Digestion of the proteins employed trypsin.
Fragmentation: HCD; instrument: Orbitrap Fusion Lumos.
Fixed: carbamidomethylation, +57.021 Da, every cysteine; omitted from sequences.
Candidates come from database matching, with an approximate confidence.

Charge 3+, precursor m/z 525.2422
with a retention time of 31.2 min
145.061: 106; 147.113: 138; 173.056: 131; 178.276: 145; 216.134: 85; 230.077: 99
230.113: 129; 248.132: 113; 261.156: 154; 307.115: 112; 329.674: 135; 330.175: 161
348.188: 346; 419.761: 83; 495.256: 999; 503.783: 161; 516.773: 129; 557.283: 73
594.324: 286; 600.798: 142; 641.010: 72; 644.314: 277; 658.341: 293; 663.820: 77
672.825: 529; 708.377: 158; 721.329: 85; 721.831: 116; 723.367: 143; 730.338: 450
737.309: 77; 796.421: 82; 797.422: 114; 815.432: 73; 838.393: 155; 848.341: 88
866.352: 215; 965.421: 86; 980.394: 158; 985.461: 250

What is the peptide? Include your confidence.
GGN[+0.9840]GSSKFDEVFSNK, 99%

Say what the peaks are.
int GS at 145.061; y1 at 147.113; int GN[+0.9840] at 173.056; int SK at 216.134; b3 at 230.077; y4^2 at 248.132; y2 at 261.156; y3-H2O at 330.175; y3 at 348.188; y4 at 495.256; y9^2 at 557.283; y5 at 594.324; y10^2 at 600.798; y11^2 at 644.314; y12-H2O^2 at 663.820; y12^2 at 672.825; y13-H2O^2 at 721.329; y13-NH3^2 at 721.831; y6 at 723.367; y13^2 at 730.338; y7 at 838.393; b10 at 980.394; y8 at 985.461